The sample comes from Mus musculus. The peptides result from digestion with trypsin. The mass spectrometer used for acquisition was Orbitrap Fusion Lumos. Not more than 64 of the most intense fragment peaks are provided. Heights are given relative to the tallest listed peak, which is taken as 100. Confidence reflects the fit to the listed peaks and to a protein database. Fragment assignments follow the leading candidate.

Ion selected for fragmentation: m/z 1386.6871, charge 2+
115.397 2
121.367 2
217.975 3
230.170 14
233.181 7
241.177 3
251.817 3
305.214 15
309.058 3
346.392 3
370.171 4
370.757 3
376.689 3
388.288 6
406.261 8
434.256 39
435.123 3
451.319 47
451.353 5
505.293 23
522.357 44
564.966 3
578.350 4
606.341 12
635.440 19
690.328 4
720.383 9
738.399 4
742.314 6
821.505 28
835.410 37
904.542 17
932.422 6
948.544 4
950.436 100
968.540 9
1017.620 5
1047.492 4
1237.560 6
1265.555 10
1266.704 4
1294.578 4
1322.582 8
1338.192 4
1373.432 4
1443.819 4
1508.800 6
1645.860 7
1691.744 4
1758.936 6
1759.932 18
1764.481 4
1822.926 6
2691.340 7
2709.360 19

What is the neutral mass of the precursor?
It is 2771.360 Da, since (m/z − 1.00728) × 2 gives that value.

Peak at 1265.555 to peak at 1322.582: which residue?
They sit 57.027 apart, and that matches glycine (G) (residue mass 57.021).

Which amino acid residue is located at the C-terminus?
Lysine (K).

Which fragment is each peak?
950.436: b6
451.319: y1
522.357: y2
434.256: b1
835.410: b5
821.505: y5
505.293: b2
635.440: y3
904.542: y6-CH4SO
305.214: whole tag
606.341: b3
1265.555: b8
720.383: b4
968.540: y6
406.261: a1
1322.582: b9
1822.926: y14
932.422: b6-H2O
1237.560: a8
1758.936: y14-CH4SO
1017.620: y7-CH4SO
1047.492: b7
1443.819: y12-CH4SO
1294.578: a9
578.350: a3
1266.704: y9
1691.744: b13
370.171: int PSGQ

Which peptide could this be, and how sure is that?
1) [TMTpro]-EATNDDPW[Dioxidation]GPSGQLM[Oxidation]GEIAK[TMTpro] (0.90)

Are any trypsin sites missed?
There are none.

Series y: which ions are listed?
y1, y2, y3, y5, y6, y9 and y14.

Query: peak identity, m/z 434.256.
Assignment for m/z 434.256: b1, i.e. the first residue (E), charge 1+.

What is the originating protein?
Clathrin interactor 1 (Clint1, Q99KN9), residues 38 to 57.